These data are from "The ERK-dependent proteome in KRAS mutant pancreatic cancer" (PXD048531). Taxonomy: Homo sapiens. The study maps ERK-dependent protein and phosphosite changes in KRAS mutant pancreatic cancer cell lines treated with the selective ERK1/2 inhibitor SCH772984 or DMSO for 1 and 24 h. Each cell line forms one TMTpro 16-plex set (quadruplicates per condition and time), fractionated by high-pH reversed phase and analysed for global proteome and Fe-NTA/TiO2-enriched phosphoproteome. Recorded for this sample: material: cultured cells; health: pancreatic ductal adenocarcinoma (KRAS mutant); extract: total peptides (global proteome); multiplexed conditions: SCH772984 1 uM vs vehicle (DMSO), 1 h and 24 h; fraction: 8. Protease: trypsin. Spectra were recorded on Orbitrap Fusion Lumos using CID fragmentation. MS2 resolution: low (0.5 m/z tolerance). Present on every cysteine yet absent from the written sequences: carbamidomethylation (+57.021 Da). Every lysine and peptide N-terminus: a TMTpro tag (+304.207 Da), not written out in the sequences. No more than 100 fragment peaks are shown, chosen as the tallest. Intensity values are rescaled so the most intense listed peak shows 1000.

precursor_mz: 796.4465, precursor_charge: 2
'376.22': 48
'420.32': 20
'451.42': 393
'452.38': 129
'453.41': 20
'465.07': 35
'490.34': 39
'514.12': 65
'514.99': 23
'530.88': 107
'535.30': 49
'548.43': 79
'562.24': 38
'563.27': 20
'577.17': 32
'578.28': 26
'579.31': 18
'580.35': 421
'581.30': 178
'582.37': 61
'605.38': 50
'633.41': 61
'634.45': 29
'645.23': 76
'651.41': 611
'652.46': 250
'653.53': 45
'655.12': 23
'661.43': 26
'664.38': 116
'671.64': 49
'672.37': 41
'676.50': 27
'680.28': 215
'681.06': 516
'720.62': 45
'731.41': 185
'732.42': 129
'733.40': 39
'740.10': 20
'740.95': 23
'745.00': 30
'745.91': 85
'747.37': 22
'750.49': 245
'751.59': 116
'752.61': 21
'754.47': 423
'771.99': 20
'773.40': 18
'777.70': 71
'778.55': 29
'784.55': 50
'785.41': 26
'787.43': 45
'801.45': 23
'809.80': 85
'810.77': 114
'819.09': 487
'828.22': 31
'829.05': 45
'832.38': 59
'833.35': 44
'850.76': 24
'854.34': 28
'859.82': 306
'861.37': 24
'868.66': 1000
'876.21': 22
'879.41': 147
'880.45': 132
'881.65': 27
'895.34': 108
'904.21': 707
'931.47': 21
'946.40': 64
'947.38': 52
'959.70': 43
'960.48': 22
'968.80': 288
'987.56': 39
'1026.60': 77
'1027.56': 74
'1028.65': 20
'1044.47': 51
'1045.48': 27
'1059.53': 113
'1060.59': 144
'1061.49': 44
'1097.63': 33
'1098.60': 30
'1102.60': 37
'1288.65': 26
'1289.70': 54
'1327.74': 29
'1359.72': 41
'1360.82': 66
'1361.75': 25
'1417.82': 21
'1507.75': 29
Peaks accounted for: 490.34 = y4, 605.38 = y5, 819.09 = y7, 987.56 = b6, 1102.60 = b7, 1417.82 = b10, 801.45 = y7-H2O
Top candidate: EIILVDDLSDR (confidence 0.65) or other (confidence 0.35)
Neutral mass: 1590.878 Da